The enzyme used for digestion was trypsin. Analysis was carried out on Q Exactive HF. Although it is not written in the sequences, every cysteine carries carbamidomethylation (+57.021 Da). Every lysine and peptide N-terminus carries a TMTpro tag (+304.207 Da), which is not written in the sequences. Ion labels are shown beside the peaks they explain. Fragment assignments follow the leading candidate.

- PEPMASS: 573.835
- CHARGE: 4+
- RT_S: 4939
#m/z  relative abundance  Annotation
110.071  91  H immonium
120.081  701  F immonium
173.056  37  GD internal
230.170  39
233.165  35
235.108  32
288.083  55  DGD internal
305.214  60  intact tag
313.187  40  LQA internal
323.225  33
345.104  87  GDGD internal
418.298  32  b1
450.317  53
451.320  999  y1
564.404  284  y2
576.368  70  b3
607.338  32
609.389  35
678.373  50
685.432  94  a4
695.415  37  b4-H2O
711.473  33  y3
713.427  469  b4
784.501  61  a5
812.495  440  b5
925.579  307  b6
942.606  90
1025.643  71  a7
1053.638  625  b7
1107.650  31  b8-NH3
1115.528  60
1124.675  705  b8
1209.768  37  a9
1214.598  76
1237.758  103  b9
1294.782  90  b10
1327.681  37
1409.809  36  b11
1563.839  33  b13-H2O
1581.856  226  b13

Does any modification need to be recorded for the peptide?
No, none.

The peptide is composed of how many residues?
It has 16 residues.

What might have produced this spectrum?
LGTHVLQALGDGDFIK (prob. 99%)

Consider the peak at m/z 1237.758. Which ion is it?
The identity of the m/z 1237.758 peak is b9: the first 9 residues (LGTHVLQAL), charge 1+.

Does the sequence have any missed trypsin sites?
Zero.

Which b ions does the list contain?
b1, b3, b4, b5, b6, b7, b8, b9, b10, b11 and b13.